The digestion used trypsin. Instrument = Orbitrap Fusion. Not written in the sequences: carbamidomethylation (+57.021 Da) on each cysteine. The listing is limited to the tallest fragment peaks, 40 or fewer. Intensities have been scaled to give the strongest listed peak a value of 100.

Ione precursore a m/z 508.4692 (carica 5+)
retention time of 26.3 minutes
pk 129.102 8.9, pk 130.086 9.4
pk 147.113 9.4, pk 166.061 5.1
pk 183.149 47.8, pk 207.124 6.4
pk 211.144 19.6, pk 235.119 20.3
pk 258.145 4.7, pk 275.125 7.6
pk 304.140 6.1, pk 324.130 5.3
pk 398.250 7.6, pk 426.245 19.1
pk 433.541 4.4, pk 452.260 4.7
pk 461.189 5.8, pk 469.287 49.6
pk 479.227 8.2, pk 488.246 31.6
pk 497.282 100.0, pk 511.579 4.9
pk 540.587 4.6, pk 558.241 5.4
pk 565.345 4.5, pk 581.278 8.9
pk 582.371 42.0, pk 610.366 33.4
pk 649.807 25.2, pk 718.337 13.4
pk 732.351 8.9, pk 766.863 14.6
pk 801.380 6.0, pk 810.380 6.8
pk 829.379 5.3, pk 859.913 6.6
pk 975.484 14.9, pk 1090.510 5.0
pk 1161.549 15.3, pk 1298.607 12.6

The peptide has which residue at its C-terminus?
Lysine (K)

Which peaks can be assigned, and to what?
y(1) +K = 147.113; y(7) = 732.351; y(9) +SR = 975.484; y(9)++ = 488.246; y(10) +D = 1090.510; y(11) +A = 1161.549; y(11)++ = 581.278; y(12) +H = 1298.607; y(12)++ = 649.807; y(12)+++ = 433.541; y(13)++ +H = 718.337; y(13)+++ = 479.227; y(14)++ +P = 766.863; y(14)+++ = 511.579; y(15)++ +S = 810.380; y(15)+++ = 540.587; y(16)++ +V = 859.913; b(4) = 426.245; b(5) +A = 497.282; b(6) +I = 610.366; y(1)-H2O = 129.102; y(1)-NH3 = 130.086; y(2)-H2O = 258.145; y(15)-H2O++ = 801.380; a(4) = 398.250; a(5) = 469.287; a(6) = 582.371; internal IP-CO = 183.149; internal PH-CO = 207.124; internal IP = 211.144; internal PH = 235.119; internal HH = 275.125; internal HAD = 324.130; internal HHAD = 461.189; internal PHHAD = 558.241

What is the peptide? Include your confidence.
RPTAAIPIVSPHHADSRPANSSEK
Est. probability: 0.99
Competing matches: n/a